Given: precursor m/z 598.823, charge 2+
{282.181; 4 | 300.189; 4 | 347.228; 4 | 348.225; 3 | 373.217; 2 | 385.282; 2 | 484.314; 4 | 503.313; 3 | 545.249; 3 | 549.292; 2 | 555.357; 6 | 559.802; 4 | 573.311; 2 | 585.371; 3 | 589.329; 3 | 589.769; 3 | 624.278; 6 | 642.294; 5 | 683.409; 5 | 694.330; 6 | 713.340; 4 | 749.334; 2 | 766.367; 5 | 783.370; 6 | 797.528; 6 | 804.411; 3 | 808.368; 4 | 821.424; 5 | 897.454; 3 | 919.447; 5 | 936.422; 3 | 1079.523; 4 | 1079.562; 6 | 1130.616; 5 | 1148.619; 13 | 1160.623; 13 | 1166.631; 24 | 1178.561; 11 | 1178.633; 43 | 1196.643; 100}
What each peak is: 347.23 -> y3; 503.31 -> y5; 642.29 -> y6; 713.34 -> y7; 897.45 -> y9; 549.29 -> y11^2; 300.19 -> b3; 484.31 -> b5; 555.36 -> b6; 694.33 -> b7; 624.28 -> y6-18; 766.37 -> y8-18; 1079.56 -> y11-18; 282.18 -> b3-18; 919.45 -> b10-18; 1196.64 -> precursor
Proposed peptides:
1. VSLLAADGVSLK and an aluminium ion in place of three protons (+23.958 Da), position not fixed by the fragments 90%
Protein match: Catalase (Amuc_2070, B2UPA8)
Organism: Akkermansia muciniphila

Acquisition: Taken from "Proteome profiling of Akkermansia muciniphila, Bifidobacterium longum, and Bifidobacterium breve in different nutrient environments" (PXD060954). The biological material was derived from Akkermansia muciniphila ATCC BAA-835. Cell pellets lysed in 8 M urea, reduced, FASP alkylation and trypsin digestion, C18 ZipTip desalting; nanoElute C18 (25 cm Aurora) separation on a timsTOF Pro in positive DDA-PASEF mode; spectral counting (NSAF) quantification. The sample: strain: ATCC BAA-835; treatment: monoculture; medium: BHI base medium; material: cell pellet; time: 24 h. For digestion, trypsin was used. The instrument in this experiment was timsTOF Pro.